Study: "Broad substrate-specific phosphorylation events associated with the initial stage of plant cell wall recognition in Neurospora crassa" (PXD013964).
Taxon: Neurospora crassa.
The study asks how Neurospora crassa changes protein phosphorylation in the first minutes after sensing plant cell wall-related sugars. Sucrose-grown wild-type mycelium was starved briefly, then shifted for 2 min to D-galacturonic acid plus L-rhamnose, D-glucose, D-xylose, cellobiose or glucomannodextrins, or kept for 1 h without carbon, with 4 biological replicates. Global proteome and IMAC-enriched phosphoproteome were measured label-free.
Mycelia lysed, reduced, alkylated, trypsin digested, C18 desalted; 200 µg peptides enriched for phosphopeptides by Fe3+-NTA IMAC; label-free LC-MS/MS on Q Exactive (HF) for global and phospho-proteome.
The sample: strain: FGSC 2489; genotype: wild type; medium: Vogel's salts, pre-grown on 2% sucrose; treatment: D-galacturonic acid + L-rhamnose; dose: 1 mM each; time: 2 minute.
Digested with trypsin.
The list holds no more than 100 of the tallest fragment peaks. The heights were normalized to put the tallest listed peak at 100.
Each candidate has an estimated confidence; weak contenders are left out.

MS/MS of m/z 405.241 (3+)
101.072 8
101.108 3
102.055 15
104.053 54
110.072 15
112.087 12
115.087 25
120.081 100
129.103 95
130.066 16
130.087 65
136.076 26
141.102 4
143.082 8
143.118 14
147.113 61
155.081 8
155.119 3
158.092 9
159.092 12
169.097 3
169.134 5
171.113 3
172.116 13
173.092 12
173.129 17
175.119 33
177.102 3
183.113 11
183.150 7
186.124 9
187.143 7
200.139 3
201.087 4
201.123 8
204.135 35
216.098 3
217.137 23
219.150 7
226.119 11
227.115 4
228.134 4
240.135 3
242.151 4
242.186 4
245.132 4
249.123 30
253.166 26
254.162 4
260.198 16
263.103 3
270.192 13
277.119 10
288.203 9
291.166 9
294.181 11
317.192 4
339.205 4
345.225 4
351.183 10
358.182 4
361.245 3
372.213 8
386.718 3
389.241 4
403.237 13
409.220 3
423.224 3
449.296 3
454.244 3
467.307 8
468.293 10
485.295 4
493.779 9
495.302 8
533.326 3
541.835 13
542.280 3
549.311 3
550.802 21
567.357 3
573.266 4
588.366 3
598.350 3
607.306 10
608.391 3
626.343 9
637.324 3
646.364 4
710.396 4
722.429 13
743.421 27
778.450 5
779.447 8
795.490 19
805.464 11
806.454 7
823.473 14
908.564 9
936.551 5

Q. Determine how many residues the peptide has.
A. Number of residues: 10.

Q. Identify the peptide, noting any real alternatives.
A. MLRPQLNTLK
P(correct): 99%

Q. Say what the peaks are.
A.
* 129.103 = y(1)-18
* 130.087 = y(1)-17
* 147.113 = y(1)
* 104.053 = immonium M
* 217.137 = a(2)
* 260.198 = y(2)
* 541.835 = y(9)^2
* 112.087 = immonium R-17
* 626.343 = b(5)
* 101.072 = immonium Q
* 201.123 = b(3)^2
* 495.302 = internal-LRPQ
* 339.205 = internal-PQL
* 485.295 = y(8)^2
* 245.132 = b(2)
* 242.186 = y(2)-18
* 598.350 = a(5)
* 533.326 = y(9)-17^2
* 588.366 = y(5)
* 361.245 = y(3)
* 101.108 = immonium K